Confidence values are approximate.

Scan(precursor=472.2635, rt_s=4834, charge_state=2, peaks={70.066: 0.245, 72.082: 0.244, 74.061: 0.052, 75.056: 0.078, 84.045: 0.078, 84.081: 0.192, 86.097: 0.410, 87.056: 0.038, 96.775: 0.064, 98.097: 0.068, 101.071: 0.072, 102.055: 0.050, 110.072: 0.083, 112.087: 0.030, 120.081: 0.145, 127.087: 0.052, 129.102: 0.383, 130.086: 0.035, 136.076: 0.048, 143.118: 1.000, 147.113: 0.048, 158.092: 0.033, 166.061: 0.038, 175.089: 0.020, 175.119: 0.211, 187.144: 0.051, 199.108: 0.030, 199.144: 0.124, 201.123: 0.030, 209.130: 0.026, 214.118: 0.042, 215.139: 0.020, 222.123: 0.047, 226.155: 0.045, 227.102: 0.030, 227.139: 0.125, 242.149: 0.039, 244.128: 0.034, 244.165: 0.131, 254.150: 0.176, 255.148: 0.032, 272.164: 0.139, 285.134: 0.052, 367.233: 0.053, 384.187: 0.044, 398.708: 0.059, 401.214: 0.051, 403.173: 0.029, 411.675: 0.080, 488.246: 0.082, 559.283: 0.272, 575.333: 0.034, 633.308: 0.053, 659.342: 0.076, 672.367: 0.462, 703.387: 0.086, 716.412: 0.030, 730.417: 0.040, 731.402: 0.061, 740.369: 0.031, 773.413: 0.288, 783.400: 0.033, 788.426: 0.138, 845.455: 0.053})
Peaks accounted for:
143.12 a1
672.37 y6
86.10 immonium L/I
773.41 y7
559.28 y5
70.07 immonium P
175.12 y1
254.15 b2-H2O
244.17 a2
488.25 y4
84.05 immonium E-H2O
367.23 b3-H2O
74.06 immonium T
401.21 y3
187.14 internal TL-CO
102.06 immonium E
384.19 y3-NH3
158.09 y1-NH3
227.10 internal PE
199.11 internal PE-CO
112.09 immonium R-NH3
215.14 internal TL
Suggested sequence: [+57.0215]-ITLASPER (0.85)
PTMs: carbamidomethylation on the N-terminus
Monoisotopic mass: 942.5134 Da
Matched intensity: 55%
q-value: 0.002
Precursor neutral mass: 942.512 Da
Residues the ladder does not order: P6-E7

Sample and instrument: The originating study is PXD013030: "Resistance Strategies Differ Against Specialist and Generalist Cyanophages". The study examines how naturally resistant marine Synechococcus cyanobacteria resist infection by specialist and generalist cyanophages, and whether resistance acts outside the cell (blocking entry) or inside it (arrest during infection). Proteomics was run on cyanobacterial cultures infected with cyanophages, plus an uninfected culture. Sample details: organism: Synechococcus; treatment: cyanophage infection. Digestion was done with trypsin. The instrument in this experiment was Q Exactive; ions were fragmented by HCD.